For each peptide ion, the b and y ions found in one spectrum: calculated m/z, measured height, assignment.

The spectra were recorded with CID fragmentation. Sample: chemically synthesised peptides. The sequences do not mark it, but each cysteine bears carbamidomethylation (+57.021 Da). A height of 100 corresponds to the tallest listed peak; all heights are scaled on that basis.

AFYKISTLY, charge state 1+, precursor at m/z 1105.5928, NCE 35
382.176 2 b3
510.271 5 b4
623.355 23 b5
710.387 9 b6
724.424 5 y6
811.435 17 b7
887.487 4 y7
924.519 100 b8

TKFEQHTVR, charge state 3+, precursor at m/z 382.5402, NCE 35
175.119 2 y1
230.150 11 b2
256.651 6 y4(2+)
274.187 4 y2
320.680 7 y5(2+)
375.235 12 y3
436.717 2 b7(2+)
458.735 100 y7(2+)
486.251 1 b8(2+)
506.261 5 b4
512.294 6 y4
522.783 8 y8(2+)
640.353 4 y5

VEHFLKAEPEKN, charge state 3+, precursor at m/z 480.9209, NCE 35
183.592 2 b3(2+)
195.603 2 y3(2+)
229.118 10 b2
244.129 7 y4(2+)
257.126 2 b4(2+)
261.156 5 y2
308.650 3 y5(2+)
344.169 1 y6(2+)
366.177 12 b3
377.716 8 b6(2+)
390.198 4 y3
408.217 9 y7(2+)
413.235 6 b7(2+)
464.759 8 y8(2+)
487.251 18 y4
513.246 6 b4
526.282 5 b9(2+)
538.293 29 y9(2+)
590.803 14 b10(2+)
606.822 100 y10(2+)
616.294 7 y5
626.330 19 b5
654.851 40 b11(2+)
671.344 8 y11(2+)
687.331 7 y6
754.425 4 b6
815.426 4 y7
825.462 2 b7
928.510 2 y8
954.504 5 b8

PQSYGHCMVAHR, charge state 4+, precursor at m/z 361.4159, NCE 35
175.119 10 y1
192.111 5 y3(2+)
226.119 8 b2
241.645 2 y4(2+)
304.143 12 y7(3+)
307.166 2 y5(2+)
312.178 25 y2
313.151 9 b3
323.150 3 y8(3+)
335.651 7 b6(2+)
377.504 3 y9(3+)
383.215 42 y3
387.181 23 y6(2+)
406.515 30 y10(3+)
415.666 19 b7(2+)
423.515 4 b11(3+)
449.201 2 y11(3+)
455.710 100 y7(2+)
476.214 3 b4
481.186 30 b8(2+)
482.283 17 y4
484.221 22 y8(2+)
530.721 12 b9(2+)
533.235 2 b5
566.239 6 b10(2+)
609.269 1 y10(2+)
613.324 2 y5
773.355 1 y6